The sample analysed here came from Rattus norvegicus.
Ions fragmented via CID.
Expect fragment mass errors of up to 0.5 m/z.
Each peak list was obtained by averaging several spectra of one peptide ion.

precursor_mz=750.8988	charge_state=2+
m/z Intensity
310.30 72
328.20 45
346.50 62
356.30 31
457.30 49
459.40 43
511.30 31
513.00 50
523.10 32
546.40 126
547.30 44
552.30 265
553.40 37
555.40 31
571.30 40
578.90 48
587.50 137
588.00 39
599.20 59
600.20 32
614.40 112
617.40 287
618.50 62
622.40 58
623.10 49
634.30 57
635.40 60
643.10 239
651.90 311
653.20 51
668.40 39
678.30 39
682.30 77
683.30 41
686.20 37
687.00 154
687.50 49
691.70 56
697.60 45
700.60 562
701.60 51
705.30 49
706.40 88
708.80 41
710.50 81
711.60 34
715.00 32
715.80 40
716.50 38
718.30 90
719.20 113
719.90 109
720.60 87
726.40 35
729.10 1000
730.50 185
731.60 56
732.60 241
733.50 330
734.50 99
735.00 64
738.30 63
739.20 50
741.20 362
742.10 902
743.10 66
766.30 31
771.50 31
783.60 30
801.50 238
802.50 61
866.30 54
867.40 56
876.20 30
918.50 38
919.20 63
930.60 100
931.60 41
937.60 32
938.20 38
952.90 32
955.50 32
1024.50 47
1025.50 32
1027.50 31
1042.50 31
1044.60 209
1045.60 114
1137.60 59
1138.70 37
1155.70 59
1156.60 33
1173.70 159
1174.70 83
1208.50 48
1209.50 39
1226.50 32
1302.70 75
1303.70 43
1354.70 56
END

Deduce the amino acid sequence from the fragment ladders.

The precursor sits at m/z 750.8988 with charge 2+, so the neutral mass is 1499.783 Da.

The y ladder begins at 19.018 (water plus a proton) and is read from the C-terminus:
y 459.40: +440.38 = a gap, left open
y 546.40: +87.00 = S
y 617.40: +71.00 = A
y 730.50: +113.10 = L/I
y 801.50: +71.00 = A
y 930.60: +129.10 = E
y 1044.60: +114.00 = N
y 1173.70: +129.10 = E
y 1302.70: +129.00 = E
Remainder from the last y ion to MH+: 198.09 = a gap that fits P + T, or V + V (order open)

b ions read from the N-terminal end; the starting point is a proton (1.007):
b 328.20: +327.19 = a gap, left open
b 457.30: +129.10 = E
b 571.30: +114.00 = N
b 955.50: +384.20 = a gap, left open
b 1042.50: +87.00 = S
b 1354.70: +312.20 = tentatively R + R
Delta mass, final b ion to full peptide (MH+ minus water): 128.08 = K/Q

These steps get as far as <198.09>EENEALAS<312.20>(K/Q), leaving the gaps open. L stands for leucine or isoleucine, which have the same mass.

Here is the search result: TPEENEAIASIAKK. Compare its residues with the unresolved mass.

198.09: TP, 198.100 by calculation
312.20: IAK, 312.216 by calculation
Peptide mass: 1499.783 Da (calculated).

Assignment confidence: 99%
Fragment assignments: 459.40 -> y4, 546.40 -> y5, 617.40 -> y6, 730.50 -> y7, 801.50 -> y8, 930.60 -> y9, 1044.60 -> y10, 1173.70 -> y11, 587.50 -> y11++, 1302.70 -> y12, 651.90 -> y12++, 700.60 -> y13++, 328.20 -> b3, 457.30 -> b4, 571.30 -> b5, 955.50 -> b9, 1042.50 -> b10, 1354.70 -> b13, 783.60 -> y8-H2O, 643.10 -> y12-H2O++, 682.30 -> b6-H2O, 867.40 -> b8-NH3, 1024.50 -> b10-H2O, 1137.60 -> b11-H2O, 742.10 -> precursor-H2O++, 547.30 -> y5 isotope, 618.50 -> y6 isotope, 731.60 -> y7 isotope, 802.50 -> y8 isotope, 931.60 -> y9 isotope, 1045.60 -> y10 isotope, 1174.70 -> y11 isotope, 1303.70 -> y12 isotope